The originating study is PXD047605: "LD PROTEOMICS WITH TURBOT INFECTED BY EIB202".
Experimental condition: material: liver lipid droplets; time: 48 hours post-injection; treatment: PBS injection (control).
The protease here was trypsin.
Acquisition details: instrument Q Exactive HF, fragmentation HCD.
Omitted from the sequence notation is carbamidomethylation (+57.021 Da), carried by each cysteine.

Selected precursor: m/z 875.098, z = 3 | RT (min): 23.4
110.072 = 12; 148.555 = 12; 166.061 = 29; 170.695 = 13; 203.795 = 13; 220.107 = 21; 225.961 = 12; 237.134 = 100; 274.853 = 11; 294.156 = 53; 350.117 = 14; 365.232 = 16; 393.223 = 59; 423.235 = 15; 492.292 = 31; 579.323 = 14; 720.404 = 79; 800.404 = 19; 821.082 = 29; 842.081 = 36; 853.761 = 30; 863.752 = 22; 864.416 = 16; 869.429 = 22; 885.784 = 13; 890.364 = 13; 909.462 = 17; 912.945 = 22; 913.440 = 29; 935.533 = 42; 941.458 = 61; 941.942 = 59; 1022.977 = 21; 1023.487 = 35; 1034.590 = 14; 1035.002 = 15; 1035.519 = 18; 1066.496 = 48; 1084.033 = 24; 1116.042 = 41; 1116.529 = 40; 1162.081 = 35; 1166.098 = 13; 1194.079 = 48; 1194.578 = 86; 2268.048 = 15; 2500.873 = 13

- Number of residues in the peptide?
  It contains 24 residues.

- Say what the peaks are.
  110.07 = Imm-H; 237.13 = b2+; 294.16 = b3+; 365.23 = a4+; 393.22 = b4+; 423.24 = y3+; 492.29 = b5+; 579.32 = b6+; 720.40 = y6+; 853.76 = p-CH4SO+++; 864.42 = y15++; 869.43 = p-NH3+++; 912.95 = y16++; 913.44 = y16++ isotope; 935.53 = y8+; 941.46 = y17++; 1022.98 = y18++; 1023.49 = y18++ isotope; 1034.59 = y9+; 1066.50 = y19++; 1084.03 = y20-CH4SO++; 1116.04 = y20++; 1162.08 = y22-CH4SO++; 1194.08 = y22++; 1194.58 = y22++ isotope

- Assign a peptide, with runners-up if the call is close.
  1. VHGVVSYGPSGM[Oxidation]CNQVSKPTVFTR [99%]

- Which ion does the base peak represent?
  m/z 237.134 corresponds to b2+, i.e. the first 2 residues (VH), charge 1+.